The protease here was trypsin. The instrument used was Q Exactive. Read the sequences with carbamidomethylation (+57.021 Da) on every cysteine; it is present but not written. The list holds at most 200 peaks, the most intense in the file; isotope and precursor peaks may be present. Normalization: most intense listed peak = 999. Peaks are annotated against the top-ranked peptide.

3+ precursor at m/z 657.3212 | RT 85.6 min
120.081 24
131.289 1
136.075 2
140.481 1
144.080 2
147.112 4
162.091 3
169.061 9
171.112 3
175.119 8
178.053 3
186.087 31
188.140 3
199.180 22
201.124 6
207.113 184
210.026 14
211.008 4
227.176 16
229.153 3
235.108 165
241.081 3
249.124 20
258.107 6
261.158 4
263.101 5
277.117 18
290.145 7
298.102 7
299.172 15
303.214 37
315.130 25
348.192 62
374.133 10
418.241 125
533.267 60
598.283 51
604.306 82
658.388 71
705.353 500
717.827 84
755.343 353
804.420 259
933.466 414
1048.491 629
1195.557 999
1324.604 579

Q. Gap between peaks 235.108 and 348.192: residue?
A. The residue mass of leucine or isoleucine (L/I) is 113.084, which matches the gap of 113.084.

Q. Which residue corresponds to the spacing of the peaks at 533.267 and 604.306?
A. The match is alanine (A): gap 71.039, residue mass 71.037.

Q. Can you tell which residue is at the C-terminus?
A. K = lysine.

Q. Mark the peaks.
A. y1 147.112, y2 303.214, y3 418.241, y4 533.267, y5 604.306, y6 705.353, y7 804.420, y8 933.466, y9 1048.491, y10 1195.557, y10(2+) 598.283, y11 1324.604, y13(2+) 755.343, b2 235.108, b3 348.192, y12-H2O(2+) 717.827, a2 207.113, internal-LG 171.112, internal-GQ 186.087, internal-IL-CO 199.180, internal-VT 201.124, internal-IL 227.176, internal-EF-CO 249.124, internal-QE 258.107, internal-FI 261.158, internal-FD 263.101, internal-EF 277.117, internal-LGQ 299.172, internal-GQE 315.130, immonium F 120.081

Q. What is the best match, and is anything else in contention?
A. SFILGQEFDEVTADDRK [0.99]

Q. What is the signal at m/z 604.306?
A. The peak at m/z 604.306 comes from y5, that is, the last 5 residues (ADDRK), charge 1+.

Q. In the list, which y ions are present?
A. y1, y2, y3, y4, y5, y6, y7, y8, y9, y10, y11 and y13.

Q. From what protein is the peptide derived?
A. Fatty acid-binding protein, adipocyte (FABP4, P15090), residues 64 to 80.

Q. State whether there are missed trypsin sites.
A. Cleavage was missed after R16, for a total of 1.